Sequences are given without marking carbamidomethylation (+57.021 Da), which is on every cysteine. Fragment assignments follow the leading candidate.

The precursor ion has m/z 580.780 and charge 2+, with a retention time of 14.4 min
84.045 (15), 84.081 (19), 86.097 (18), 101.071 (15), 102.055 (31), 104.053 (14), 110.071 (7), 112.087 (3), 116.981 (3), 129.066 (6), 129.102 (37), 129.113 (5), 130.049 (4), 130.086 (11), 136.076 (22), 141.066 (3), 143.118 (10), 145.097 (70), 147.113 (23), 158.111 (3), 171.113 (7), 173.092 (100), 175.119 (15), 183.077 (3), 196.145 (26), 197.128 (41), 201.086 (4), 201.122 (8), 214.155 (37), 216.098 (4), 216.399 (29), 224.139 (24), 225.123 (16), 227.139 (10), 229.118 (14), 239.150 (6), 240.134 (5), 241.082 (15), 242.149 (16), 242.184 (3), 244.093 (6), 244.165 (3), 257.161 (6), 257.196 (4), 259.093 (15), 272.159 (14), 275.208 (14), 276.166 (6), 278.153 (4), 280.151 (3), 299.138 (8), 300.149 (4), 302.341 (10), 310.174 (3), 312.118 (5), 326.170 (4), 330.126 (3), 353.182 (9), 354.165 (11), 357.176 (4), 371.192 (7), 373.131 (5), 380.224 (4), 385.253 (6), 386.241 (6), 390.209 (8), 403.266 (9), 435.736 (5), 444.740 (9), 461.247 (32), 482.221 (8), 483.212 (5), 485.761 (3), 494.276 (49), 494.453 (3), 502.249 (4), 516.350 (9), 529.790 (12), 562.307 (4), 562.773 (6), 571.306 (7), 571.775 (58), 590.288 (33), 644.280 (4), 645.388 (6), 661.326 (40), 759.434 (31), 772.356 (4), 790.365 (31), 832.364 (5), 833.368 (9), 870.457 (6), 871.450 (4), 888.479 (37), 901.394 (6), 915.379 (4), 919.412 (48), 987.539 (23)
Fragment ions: prec-H2O^2 571.78, y8 919.41, y6 661.33, a2 214.16, y5 590.29, y4 461.25, y7 790.37, immonium E 102.06, b2-H2O 224.14, immonium L/I 86.10, b2 242.15, b2-NH3 225.12, y1 175.12, a1 101.07, immonium E-H2O 84.05, b3-NH3 354.17, b3-H2O 353.18, y3 390.21, b4-H2O 482.22, b3 371.19, y8-H2O 901.39, y2 276.17, b4-NH3 483.21, immonium R 129.11, y7-H2O 772.36, immonium R-NH3 112.09
Possible sequences:
  QLEEAEANTR	high
Mods: none; Calculated monoisotopic mass: 1159.5469 Da; Matched intensity: 36%; Bonds covered: 8 of 9; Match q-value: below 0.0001; Residues whose order the peaks leave open: Q1-L2
Looks chimeric with: TAVENEIQKK/2 at m/z 580.32, with y1 147.11, b2 173.09, b3 272.16, y2 275.21, y3 403.27, y4 516.35, y5 645.39, y6 759.43, y7 888.48

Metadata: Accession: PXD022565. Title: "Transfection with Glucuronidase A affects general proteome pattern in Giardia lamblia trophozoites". This sample is of Giardia duodenalis assemblage B origin. Experimental condition: strain: WBC6; material: trophozoites; genotype: wild type (untransfected); medium: modified TYI-S-33. The proteins underwent trypsin digestion. Fragment spectra were generated by HCD and measured on Q Exactive HF.